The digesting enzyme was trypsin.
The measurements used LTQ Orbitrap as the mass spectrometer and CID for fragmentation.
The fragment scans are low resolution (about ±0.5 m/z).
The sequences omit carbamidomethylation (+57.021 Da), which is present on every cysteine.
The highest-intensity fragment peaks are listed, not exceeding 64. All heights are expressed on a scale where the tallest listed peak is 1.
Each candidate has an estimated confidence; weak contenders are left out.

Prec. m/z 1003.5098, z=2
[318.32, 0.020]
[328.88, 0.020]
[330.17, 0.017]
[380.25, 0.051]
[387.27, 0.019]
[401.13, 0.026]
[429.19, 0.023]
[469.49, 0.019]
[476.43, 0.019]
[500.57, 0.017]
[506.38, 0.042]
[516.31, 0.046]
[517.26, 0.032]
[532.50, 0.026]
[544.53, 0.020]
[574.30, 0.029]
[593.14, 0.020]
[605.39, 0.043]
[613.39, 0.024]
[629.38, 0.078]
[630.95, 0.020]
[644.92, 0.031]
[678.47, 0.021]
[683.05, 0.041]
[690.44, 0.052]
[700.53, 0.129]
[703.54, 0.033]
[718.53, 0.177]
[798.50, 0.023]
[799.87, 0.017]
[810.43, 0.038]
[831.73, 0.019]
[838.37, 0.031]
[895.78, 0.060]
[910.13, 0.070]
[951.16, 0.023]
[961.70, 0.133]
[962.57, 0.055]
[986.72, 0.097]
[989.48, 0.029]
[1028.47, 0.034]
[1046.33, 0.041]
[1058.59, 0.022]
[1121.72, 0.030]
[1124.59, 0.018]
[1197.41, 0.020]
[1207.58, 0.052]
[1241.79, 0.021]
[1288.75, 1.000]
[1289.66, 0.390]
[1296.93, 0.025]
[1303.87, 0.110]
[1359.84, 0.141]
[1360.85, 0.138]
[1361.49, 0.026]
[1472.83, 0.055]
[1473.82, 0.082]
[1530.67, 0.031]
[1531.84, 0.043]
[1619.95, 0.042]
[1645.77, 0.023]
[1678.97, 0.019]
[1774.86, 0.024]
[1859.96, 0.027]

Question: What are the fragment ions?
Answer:
ion	m/z
y4	476.43
y8	961.70
y11 +PDD	1288.75
y11(2+)	644.92
y12 +A	1359.84
y13 +L	1472.83
y14 +F	1619.95
y16(2+) +IG	895.78
b4	387.27
b7 +FLA	718.53
b15	1645.77
b17 +TI	1859.96
y9-18	1058.59
y17-18(2+)	951.16
b5-18	516.31
b6-18	629.38
b7-18	700.53
b8-17	798.50
b11-18	1124.59
a5	506.38
a7	690.44
y8 13C	962.57
y11 13C	1289.66
y12 13C	1360.85

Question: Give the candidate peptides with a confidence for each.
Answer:
1. SEIGFLAPDDPQFIDTIK - very strong, 99%

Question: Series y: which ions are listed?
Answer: y4, y8, y11, y12, y13, y14 and y16.

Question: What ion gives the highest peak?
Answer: Assignment for m/z 1288.75: y11, i.e. the last 11 residues (PDDPQFIDTIK), charge 1+.

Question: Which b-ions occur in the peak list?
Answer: b4, b7, b15 and b17.